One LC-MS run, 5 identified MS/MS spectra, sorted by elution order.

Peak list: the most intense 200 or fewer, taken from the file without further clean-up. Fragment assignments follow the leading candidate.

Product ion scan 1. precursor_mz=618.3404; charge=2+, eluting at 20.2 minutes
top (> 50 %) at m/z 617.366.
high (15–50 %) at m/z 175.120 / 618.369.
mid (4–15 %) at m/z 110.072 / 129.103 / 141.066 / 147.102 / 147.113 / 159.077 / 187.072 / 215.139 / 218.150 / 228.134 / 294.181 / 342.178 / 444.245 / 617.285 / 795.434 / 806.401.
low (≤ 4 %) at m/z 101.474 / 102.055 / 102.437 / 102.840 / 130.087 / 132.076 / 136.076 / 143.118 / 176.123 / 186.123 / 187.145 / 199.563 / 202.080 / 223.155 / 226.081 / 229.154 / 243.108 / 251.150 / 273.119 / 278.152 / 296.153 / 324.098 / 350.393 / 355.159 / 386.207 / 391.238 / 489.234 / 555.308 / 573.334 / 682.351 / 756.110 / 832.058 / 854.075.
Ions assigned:
147.113 y1
218.150 y2
444.245 y4
682.351 y6
795.434 y7
228.134 b2
342.178 b3
129.103 y1-H2O
130.087 y1-NH3
102.055 immonium E
110.072 immonium H
Assignment: LNNVITHPEAK (very high, 99%)
Mods: none
Intensity explained: 20%
Residues the ladder does not order: L1-N2, T6-H7, P8-E9

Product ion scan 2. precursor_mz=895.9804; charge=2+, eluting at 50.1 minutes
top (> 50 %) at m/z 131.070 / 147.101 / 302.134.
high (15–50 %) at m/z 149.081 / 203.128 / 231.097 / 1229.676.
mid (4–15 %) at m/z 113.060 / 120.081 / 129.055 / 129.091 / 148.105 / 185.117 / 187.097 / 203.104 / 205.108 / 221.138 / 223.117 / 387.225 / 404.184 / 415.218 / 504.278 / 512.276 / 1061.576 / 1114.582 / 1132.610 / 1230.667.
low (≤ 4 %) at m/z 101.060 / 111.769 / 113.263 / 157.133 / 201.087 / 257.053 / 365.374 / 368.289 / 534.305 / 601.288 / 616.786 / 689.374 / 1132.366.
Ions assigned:
504.278 y5
1061.576 y10
1132.610 y11
1229.676 y12
231.097 b2
302.134 b3
415.218 b4
203.104 a2
387.225 a4
120.081 immonium F
Assignment: TEAIFPATLETISNVGK (high, 90%)
Mods: none
Intensity explained: 33%
Residues the ladder does not order: T1-E2, T8-I12, S13-K17

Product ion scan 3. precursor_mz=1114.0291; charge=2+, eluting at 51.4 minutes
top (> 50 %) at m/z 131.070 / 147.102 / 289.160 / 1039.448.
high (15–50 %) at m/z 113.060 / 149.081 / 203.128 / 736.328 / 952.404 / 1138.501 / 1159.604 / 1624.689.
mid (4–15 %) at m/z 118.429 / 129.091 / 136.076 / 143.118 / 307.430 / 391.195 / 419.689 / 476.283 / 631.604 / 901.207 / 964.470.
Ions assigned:
289.160 y2
736.328 y6
952.404 y8
1039.448 y9
1138.501 y10
1624.689 y14
143.118 a2
136.076 immonium Y
Assignment: GILGYVEEDLVSTDFQGDNR (high, 90%)
Mods: none
Intensity explained: 46%
Residues the ladder does not order: G1-V6, E7-L10, T13-D14, F15-D18, N19-R20

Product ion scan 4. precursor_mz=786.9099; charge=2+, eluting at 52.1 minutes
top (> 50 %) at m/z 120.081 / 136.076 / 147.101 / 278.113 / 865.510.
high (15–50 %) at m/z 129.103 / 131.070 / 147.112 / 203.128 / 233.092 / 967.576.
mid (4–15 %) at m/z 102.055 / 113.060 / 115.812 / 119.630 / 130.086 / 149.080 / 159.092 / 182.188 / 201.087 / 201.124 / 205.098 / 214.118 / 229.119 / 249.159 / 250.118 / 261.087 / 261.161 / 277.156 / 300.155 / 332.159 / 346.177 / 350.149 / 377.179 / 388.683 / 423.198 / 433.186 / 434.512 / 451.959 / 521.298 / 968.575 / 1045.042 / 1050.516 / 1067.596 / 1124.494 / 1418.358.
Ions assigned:
147.112 y1
865.510 y7
1067.596 y9
278.113 b2
377.179 b3
129.103 y1-H2O
130.086 y1-NH3
261.087 b2-NH3
250.118 a2
201.087 int. EA
201.124 int. VE-CO
214.118 int. NV
229.119 int. VE
261.161 int. FL
300.155 int. VEA
346.177 int. PTF
102.055 immonium E
120.081 immonium F
136.076 immonium Y
Assignment: YNVEAMPTFLFIK (high, 90%)
Mods: none
Intensity explained: 54%
Protein match: Thioredoxin H1 (TRXH, Q0D840)
Organism: Oryza sativa
Residues the ladder does not order: Y1-N2, A5-M6, P7-I12

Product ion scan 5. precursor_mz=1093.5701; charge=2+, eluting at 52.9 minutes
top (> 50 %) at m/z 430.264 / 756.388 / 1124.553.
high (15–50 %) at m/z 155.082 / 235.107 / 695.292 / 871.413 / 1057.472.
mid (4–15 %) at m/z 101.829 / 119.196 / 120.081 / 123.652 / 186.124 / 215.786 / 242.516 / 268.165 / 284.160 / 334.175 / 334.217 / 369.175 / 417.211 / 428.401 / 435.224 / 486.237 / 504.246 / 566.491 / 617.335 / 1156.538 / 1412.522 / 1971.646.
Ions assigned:
430.264 y4
756.388 y7
871.413 y8
1124.553 y11
235.107 b2
334.175 b3
435.224 b4
417.211 b4-H2O
504.246 b5-H2O
155.082 int. PG
268.165 int. LPG
284.160 int. PSV
369.175 int. PGVD
120.081 immonium F
Assignment: SFVTSILNSLPGVDPNDPSVK (high, 90%)
Mods: none
Intensity explained: 65%
Protein match: 26S proteasome non-ATPase regulatory subunit 4 homolog (RPN10, O82143)
Organism: Oryza sativa
Residues the ladder does not order: S1-F2, S5-L10, P11-V13, P15-D17, P18-K21

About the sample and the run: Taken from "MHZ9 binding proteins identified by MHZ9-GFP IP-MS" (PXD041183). In terms of species, the sample is from Oryza sativa. The study identifies proteins that bind the rice protein MHZ9 by immunoprecipitation and mass spectrometry. Ethylene-treated etiolated seedlings expressing GFP-MHZ9 were to be compared with wild-type seedlings as negative control. The protease here was trypsin. MS used: Q Exactive.